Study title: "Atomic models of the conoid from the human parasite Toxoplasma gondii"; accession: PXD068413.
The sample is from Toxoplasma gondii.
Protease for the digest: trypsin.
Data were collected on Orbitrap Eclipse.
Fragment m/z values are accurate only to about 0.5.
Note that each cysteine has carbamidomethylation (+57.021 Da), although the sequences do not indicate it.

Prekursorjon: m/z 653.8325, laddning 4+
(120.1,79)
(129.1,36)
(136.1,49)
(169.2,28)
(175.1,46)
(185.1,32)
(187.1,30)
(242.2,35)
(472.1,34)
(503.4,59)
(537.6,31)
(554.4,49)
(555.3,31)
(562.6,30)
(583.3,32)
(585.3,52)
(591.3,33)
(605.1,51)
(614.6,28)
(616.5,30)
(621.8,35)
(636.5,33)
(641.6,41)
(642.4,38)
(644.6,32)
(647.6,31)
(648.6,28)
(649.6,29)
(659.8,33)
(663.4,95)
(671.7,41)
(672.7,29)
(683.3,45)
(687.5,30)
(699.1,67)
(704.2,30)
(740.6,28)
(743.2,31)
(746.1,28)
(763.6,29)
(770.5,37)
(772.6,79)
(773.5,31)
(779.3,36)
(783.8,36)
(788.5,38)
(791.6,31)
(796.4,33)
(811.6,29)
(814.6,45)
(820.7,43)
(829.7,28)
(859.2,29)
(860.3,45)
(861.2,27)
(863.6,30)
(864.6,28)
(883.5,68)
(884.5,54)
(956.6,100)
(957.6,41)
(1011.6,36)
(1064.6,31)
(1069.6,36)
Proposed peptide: ARDEIGQGEIFASNLQSEIHELR 99%
Modifications: none; Precursor mass error: +0.7 ppm; Explained intensity: 30%; From protein: Regulator of chromosome condensation (RCC1) repeat-containing protein (TGME49_280770, A0A125YQT3); Location: 1463-1485; Organism: Toxoplasma gondii; Precursor neutral mass: 2611.301 Da; Order not shown by the fragments: A1-I5, G6-Q7, G8-I10, S13-L15, E18-I19, H20-L22
Explained peaks:
ion	m/z
y1 +R	175.1
y4 +HEL	554.4
y6 +EI	796.4
y7 +S	883.5
y8 +Q	1011.6
y11²⁺ +SNL	663.4
y12²⁺ +A	699.1
y13²⁺ +F	772.6
b5	585.3
b7 +GQ	770.5
b10 +GEI	1069.6
b12²⁺ +FA	644.6
y13-H2O²⁺	763.6
precursor-H2O⁴⁺	649.6
immonium F	120.1